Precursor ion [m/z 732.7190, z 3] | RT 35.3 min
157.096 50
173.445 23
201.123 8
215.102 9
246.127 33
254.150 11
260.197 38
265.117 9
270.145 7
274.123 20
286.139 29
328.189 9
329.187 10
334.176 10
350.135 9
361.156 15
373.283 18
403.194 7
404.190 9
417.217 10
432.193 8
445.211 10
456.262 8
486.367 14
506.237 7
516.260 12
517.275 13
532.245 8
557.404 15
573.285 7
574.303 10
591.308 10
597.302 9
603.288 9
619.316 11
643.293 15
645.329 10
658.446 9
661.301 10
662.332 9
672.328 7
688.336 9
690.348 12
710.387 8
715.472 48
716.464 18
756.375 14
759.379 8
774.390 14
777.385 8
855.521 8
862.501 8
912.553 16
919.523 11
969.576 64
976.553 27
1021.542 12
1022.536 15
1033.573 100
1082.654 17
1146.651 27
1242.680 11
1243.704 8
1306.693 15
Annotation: [(157.096, "b(2)"), (201.123, "int. SL"), (246.127, "int. LC[Carbamidomethyl]-CO"), (260.197, "y(2)"), (274.123, "int. LC[Carbamidomethyl]"), (286.139, "b(3)"), (334.176, "int. YGL"), (350.135, "int. EYG"), (361.156, "int. SLC[Carbamidomethyl]"), (373.283, "y(3)"), (432.193, "int. ASLC[Carbamidomethyl]"), (486.367, "y(4)"), (557.404, "y(5)"), (619.316, "b(6)"), (645.329, "y(13)-NH3++"), (658.446, "y(6)"), (672.328, "b(7)-H2O"), (690.348, "b(7)"), (710.387, "y(14)++"), (715.472, "y(7)"), (759.379, "b(8)-H2O"), (777.385, "b(8)"), (862.501, "y(8)"), (912.553, "y(10)-CH4SO"), (919.523, "y(9)"), (969.576, "y(11)-CH4SO"), (976.553, "y(10)"), (1033.573, "y(11)"), (1082.654, "y(12)-CH4SO"), (1146.651, "y(12)"), (1306.693, "y(13)")]
Putative peptide: GVEYGLASLC[Carbamidomethyl]IGGGM[Oxidation]GTALILK, probability 99%
Formula: C96H162N24O30S2
Theoretical neutral mass: 2195.1330 Da
Precursor mass error: +1.0 ppm
Share of listed intensity explained: 66%
Bond coverage: 17 of 21
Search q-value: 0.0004

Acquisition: Sample species: Fusobacterium nucleatum subsp. nucleatum ATCC 23726. Enzymatic digestion was performed using trypsin. Setup: Orbitrap Fusion, HCD.